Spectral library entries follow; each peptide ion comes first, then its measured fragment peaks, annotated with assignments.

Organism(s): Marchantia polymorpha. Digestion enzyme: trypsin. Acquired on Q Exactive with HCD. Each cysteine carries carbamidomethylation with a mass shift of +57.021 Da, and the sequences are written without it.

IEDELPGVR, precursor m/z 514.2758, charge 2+
101.071 20
102.055 12 immonium E
104.071 8
120.081 8
129.103 6
131.118 7
156.077 10
175.119 21 y1
183.113 7
185.165 33
197.129 6
199.181 8
200.139 7
213.160 15
215.139 83 a2
227.176 10
242.150 10
243.134 44 b2
245.077 13 int ED
246.157 8
248.186 15
284.197 12
341.219 15
350.183 6
355.271 6
358.161 16 b3
374.120 8 int EDE
399.218 21
411.235 16 y4-17
416.262 21
428.262 72 y4
487.205 8 b4
541.348 26 y5
588.311 31
670.390 27 y6
687.380 30
785.416 100 y7
798.411 7
815.437 23
914.459 42 y8
Estimated confidence: very high, 99%

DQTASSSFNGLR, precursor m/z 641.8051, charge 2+
101.071 13 immonium Q
102.056 19
104.053 20
115.087 12
129.103 32
133.061 46
147.114 12
155.082 15
173.094 12
175.120 28 y1
209.056 12
210.027 18
213.161 14
216.099 13 a2
226.083 14 b2-18
226.119 53
227.067 19 b2-17
231.097 27
244.093 94 b2
247.111 13
267.117 15
279.134 100
288.120 21
295.131 14
310.105 14
327.131 27 b3-18
331.046 21
345.141 21 b3
355.164 34
430.115 16
444.128 16
458.244 14
472.241 89
693.370 16 y6
703.373 13
757.391 12
780.405 31 y7
867.435 90 y8
938.467 48 y9
1039.518 59 y10
Estimated confidence: very high, 99%

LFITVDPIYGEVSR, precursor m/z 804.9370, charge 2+
101.071 13
102.056 8 immonium E
110.072 18
120.081 65 immonium F
129.102 29
133.043 18
136.076 25 immonium Y
143.118 9
157.135 9
169.135 9
173.129 13 int TV-28
175.120 15 y1
183.113 9 int TV-18
183.150 10
185.129 13
187.145 11 int IT-28
201.125 11 int TV
215.139 28 int IT
228.135 9
233.165 55 a2
261.161 89 b2
296.197 16
301.130 13
313.188 15
344.199 9 y3-17
370.152 10
374.246 10 b3
443.267 13
457.283 13 b4-18
461.162 21
469.222 16
547.284 10 y5
565.277 10
710.345 10 y6
857.423 10
920.486 100 y8
1035.516 41 y9
1134.566 15
1197.596 15
1235.630 24 y11
Estimated confidence: very high, 99%

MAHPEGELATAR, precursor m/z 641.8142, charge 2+
101.071 2
104.833 4
104.944 2
110.072 73 immonium H
129.102 2
132.102 2
136.076 3
138.066 8
166.053 4
175.091 2 a2
175.119 6 y1
209.105 5 int AH
215.140 2
227.103 2 int PE
229.155 5
233.165 2
235.120 6 int HP
237.099 3
244.130 2 int ATA
253.085 4
261.161 3
272.177 5
296.155 4
322.134 13 b3-18
340.145 59 b3
346.152 3
364.119 3
418.244 2 y4
472.247 13 y9^2+
531.326 5 y5
531.772 18 y10-18^2+
540.777 20 y10^2+
576.297 2 y11^2+
715.378 2
717.389 12 y7
846.431 9 y8
925.466 2
943.486 100 y9
944.680 2
1080.530 2
Estimated confidence: very high, 99%